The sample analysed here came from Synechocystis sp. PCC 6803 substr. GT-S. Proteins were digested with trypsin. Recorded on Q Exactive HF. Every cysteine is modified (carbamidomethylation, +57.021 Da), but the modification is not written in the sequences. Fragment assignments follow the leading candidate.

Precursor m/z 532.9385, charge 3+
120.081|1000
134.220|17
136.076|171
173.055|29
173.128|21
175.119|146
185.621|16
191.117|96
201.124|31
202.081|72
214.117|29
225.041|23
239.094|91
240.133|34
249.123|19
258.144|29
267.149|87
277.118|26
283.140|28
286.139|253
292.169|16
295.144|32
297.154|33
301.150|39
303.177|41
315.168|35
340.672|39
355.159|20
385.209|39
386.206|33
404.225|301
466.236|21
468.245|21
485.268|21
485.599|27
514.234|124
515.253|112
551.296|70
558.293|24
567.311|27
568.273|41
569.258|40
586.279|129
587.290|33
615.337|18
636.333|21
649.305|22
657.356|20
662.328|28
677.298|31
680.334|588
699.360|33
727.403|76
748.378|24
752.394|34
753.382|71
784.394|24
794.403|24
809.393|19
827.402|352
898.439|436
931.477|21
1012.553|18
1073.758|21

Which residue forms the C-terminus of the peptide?
R (arginine).

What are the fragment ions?
175.119: y1; 303.177: y2; 404.225: y3; 680.334: y5; 340.672: y5^2; 827.402: y6; 898.439: y7; 173.055: b2; 286.139: b3; 385.209: b4; 586.279: b6; 699.360: b7; 515.253: y4-H2O; 662.328: y5-H2O; 809.393: y6-H2O; 568.273: b6-H2O; 569.258: b6-NH3; 752.394: b8-H2O; 753.382: b8-NH3; 258.144: a3; 173.128: internal SI-CO; 201.124: internal SI; 202.081: internal NS; 214.117: internal VN; 249.123: internal FE-CO; 267.149: internal FF-CO; 277.118: internal FE; 283.140: internal VNS-H2O; 295.144: internal FF; 297.154: internal NSI-H2O; 301.150: internal VNS; 315.168: internal NSI; 386.206: internal NSIA; 120.081: imm. F

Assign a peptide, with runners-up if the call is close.
DGLVNSIAFFETQR
Est. probability: 0.99

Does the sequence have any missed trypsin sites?
None were missed.

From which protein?
Bacterioferritin BfrB (bfrB, P73287), residues 99 to 112.

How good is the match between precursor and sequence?
The calculated value is m/z 532.9387, and the resulting error is -0.4 ppm.